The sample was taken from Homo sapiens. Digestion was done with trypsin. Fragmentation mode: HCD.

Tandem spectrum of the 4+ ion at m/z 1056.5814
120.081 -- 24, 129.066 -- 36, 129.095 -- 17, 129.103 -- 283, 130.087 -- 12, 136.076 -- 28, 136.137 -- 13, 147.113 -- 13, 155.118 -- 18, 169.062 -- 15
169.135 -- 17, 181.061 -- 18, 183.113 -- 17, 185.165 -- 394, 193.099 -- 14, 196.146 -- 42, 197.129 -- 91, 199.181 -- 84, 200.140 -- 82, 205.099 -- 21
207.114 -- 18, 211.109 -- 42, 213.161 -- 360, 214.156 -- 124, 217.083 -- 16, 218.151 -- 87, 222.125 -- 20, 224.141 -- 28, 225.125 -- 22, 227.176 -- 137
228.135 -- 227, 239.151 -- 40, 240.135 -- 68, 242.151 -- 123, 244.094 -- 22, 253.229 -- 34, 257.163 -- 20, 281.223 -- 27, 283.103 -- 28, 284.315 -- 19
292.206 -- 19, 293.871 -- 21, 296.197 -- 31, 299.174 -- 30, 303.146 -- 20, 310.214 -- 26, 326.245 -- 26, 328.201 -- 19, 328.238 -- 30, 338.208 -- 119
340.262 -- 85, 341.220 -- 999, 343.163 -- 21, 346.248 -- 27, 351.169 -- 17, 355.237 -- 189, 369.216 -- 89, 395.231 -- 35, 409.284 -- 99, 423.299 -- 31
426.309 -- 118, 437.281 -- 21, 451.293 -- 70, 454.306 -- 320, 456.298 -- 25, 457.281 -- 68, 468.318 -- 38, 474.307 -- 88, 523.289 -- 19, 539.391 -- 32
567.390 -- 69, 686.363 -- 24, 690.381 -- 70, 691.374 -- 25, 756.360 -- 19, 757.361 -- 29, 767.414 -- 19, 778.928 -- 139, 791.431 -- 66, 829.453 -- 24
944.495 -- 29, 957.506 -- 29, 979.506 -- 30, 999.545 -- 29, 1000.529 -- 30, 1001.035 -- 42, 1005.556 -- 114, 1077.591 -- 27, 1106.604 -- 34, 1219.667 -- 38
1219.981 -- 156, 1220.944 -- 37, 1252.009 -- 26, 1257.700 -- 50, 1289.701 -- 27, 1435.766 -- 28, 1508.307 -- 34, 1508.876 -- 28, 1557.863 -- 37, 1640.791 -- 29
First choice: IVQLLGQNEVDYRQKQVVILSQDSFYRVLTSEQKAK
How sure: 0.90
PTMs: none
Molecular formula: C188H308N52O58
Theoretical neutral mass: 4222.2750 Da
Cleavages seen: 14 of 35
From protein: Uridine-cytidine kinase 2 (UCK2, Q9BZX2)
Residues whose order the peaks leave open: I1-V2, G6-D11, Y12-V17, V18-I19, L20-D23, S24-L29, S31-E32
What each peak is: Imm-F 120.081, y1-H2O 129.103, y1-NH3 130.087, Imm-Y 136.076, y1 147.113, a2 185.165, int. LL-CO 199.181, y2-H2O 200.140, b2 213.161, int. QL-CO 214.156, int. SE 217.083, y2 218.151, int. LL 227.176, int. VQ 228.135, int. QL 242.151, int. NE 244.094, int. QK 257.163, int. LGQ 299.174, int. VIL 326.245, int. QKA 328.201, y3-H2O 328.238, b3 341.220, int. NEV 343.163, y3 346.248, int. QLL 355.237, a4 426.309, b4-NH3 437.281, b4 454.306, y4-H2O 456.298, y4-NH3 457.281, y4 474.307, a5 539.391, b5 567.390, y6 690.381, y13++ 778.928, y7 791.431, y17++ 1000.529, y17++ isotope 1001.035, y25+++ 1005.556, b10-NH3 1077.591, y19++ 1106.604